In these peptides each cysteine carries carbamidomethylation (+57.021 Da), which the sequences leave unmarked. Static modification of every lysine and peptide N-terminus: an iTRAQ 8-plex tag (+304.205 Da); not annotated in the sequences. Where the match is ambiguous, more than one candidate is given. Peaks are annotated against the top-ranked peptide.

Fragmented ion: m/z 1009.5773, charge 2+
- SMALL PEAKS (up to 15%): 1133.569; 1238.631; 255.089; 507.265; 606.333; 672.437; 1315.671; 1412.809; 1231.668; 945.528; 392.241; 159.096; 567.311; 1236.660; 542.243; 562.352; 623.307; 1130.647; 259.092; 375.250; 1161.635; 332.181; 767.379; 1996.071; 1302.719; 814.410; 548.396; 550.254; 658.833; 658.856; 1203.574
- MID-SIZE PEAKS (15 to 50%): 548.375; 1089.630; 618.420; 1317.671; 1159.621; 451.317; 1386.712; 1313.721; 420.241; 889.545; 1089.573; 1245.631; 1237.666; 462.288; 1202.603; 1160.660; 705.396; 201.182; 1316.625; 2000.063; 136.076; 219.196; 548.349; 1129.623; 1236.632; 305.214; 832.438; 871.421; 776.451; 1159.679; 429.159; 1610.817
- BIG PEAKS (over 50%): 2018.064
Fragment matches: 305.21 whole tag, 392.24 a1, 420.24 b1, 507.27 b2, 606.33 b3, 705.40 b4, 776.45 b5, 889.55 b6, 1129.62 y11, 1161.64 b10, 1313.72 y13, 1412.81 y14
Suggested sequence: DSVVALGGASWNVLLGR
Assignment confidence: 90%
Could also be: nothing close
Mass error: +6.8 ppm | Share of listed intensity explained: 17% | Observed mass: 2017.140 Da | Order not fixed by the main ion series: G7-S10, W11-R17

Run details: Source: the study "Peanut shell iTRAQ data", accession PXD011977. Sample from Arachis hypogaea. Sample conditions: run type: fraction series; material: shell; extract: high-pH reversed-phase peptide fraction; itraq channels: mixed treatment conditions. Proteins were subjected to digestion with trypsin. Spectra from TripleTOF 5600.